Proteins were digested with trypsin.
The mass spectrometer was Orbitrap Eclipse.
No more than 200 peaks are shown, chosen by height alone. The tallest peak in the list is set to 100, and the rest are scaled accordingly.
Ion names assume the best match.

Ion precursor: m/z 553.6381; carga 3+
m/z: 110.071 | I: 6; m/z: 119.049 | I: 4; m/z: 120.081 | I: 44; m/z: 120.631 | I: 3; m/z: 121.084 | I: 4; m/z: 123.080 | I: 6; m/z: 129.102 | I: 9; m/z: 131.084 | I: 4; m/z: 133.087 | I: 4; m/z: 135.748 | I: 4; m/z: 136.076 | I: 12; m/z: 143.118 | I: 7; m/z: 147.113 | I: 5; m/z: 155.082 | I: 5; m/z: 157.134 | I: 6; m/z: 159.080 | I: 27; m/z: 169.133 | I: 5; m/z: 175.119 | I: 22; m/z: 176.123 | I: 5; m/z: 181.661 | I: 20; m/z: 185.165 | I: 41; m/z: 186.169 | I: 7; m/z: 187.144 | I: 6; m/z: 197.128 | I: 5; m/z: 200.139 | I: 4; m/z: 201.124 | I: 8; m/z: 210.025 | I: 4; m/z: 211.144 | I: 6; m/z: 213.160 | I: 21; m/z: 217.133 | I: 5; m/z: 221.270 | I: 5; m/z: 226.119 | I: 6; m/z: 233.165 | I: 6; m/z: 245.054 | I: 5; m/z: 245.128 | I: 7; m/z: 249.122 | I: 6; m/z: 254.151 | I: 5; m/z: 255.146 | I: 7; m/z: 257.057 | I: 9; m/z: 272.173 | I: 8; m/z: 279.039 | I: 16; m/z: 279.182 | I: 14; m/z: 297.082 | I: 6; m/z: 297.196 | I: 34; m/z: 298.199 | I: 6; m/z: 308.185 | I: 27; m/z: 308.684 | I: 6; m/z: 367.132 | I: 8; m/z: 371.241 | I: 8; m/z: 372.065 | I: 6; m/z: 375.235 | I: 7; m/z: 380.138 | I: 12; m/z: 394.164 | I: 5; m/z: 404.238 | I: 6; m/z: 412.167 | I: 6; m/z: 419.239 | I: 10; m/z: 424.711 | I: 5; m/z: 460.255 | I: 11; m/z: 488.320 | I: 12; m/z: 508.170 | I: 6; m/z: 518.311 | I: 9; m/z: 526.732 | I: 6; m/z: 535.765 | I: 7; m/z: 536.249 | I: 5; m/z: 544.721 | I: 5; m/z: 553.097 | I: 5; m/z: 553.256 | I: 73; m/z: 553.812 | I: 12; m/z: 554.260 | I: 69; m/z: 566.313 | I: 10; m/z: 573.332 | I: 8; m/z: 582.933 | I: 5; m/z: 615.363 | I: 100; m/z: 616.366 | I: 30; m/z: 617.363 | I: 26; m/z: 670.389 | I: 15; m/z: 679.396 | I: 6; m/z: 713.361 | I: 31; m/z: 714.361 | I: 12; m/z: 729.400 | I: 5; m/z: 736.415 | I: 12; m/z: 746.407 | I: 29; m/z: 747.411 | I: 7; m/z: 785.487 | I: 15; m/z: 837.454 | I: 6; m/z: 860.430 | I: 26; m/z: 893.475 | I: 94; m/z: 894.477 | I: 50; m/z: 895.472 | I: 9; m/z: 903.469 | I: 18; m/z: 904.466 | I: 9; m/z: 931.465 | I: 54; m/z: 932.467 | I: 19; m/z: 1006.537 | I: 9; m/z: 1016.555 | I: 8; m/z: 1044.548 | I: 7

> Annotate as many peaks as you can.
{"175.119": "y1 +R", "272.173": "y2 +P", "371.241": "y3 +V", "518.311": "y4 +F", "615.363": "y5 +P", "308.185": "y5^2", "573.332": "y11^2", "713.361": "b7", "860.430": "b8 +F", "931.465": "b9 +A", "1044.548": "b10 +I", "255.146": "y2-17", "249.122": "b4-17^2", "903.469": "a9", "1016.555": "a10", "120.081": "immonium F", "121.084": "immonium F 13C", "176.123": "y1 13C", "308.684": "y5^2 13C", "616.366": "y5 13C", "714.361": "b7 13C", "904.466": "a9 13C", "932.467": "b9 13C"}

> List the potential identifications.
RLDEAAGFAIPFVPR (0.99)
Another precursor seems to contribute: VLFEELLSR [z=2] - b2 213.160, y3 375.235, y4 488.320, y5 617.363, y6 746.407, y7 893.475